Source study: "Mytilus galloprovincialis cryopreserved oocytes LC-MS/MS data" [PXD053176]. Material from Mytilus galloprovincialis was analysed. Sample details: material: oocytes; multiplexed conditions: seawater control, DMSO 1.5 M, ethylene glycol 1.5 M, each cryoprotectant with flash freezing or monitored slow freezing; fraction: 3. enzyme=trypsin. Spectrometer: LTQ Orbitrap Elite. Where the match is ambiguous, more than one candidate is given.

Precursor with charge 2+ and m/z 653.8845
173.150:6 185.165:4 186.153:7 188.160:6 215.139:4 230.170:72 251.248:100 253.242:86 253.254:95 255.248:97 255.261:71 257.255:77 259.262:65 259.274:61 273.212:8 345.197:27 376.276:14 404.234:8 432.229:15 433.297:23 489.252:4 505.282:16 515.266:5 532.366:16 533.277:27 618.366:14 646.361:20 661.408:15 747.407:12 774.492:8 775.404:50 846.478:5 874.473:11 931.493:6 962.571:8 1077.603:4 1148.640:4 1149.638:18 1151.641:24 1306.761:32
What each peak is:
376.276	y1
433.297	y2
532.366	y3
661.408	y4
774.492	y5
962.571	y7
345.197	b1
432.229	b2
533.277	b3
646.361	b4
775.404	b5
874.473	b6
931.493	b7
515.266	b3-H2O
404.234	a2
505.282	a3
618.366	a4
747.407	a5
846.478	a6
1306.761	p
230.170	cleaved tag
Best candidate: [TMT6plex]-DSTLEVGK[TMT6plex]
Confidence: 0.99
Other possibilities: nothing close
Precursor mass error: -0.1 ppm
Taxon: Mytilus galloprovincialis